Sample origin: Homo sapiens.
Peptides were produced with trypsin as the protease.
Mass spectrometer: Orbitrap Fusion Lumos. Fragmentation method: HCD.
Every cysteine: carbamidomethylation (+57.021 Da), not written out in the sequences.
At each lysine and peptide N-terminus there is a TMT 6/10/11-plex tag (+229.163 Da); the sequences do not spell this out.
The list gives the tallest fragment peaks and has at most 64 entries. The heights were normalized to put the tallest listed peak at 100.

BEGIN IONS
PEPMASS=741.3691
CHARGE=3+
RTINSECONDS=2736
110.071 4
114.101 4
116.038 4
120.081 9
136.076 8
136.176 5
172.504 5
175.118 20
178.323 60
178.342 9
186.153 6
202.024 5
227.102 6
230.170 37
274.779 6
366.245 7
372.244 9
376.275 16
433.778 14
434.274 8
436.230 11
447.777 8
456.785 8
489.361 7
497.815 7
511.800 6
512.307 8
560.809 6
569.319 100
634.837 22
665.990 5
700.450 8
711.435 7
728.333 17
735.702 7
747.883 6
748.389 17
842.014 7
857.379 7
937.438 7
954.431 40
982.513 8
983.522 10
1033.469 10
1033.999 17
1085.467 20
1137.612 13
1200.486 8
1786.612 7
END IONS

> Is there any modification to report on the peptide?
Modifications to report: none.

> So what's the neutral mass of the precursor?
2221.085 Da, obtained as 3 × (m/z − 1.00728).

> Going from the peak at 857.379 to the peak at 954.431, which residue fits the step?
Here the gap is 97.052, a match for proline (P) with its residue mass of 97.053.

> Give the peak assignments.
imm(F) at 120.08, imm(Y) at 136.08, y1 at 175.12, int(PE) at 227.10, whole tag at 230.17, b3²⁺ at 366.25, y3 at 436.23, b4²⁺ at 447.78, b5²⁺ at 511.80, b6-NH3²⁺ at 560.81, b6²⁺ at 569.32, b7²⁺ at 634.84, y5 at 728.33, parent-NH3³⁺ at 735.70, b9²⁺ at 747.88, y6 at 857.38, y7 at 954.43, y8 at 1085.47, b6 at 1137.61, y9 at 1200.49

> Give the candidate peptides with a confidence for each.
KSGYQDMPEYENFR (0.99)

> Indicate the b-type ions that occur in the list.
b3, b4, b5, b6, b7 and b9.

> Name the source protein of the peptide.
Protein transport protein Sec23A (SEC23A, Q15436), residues 669 to 682.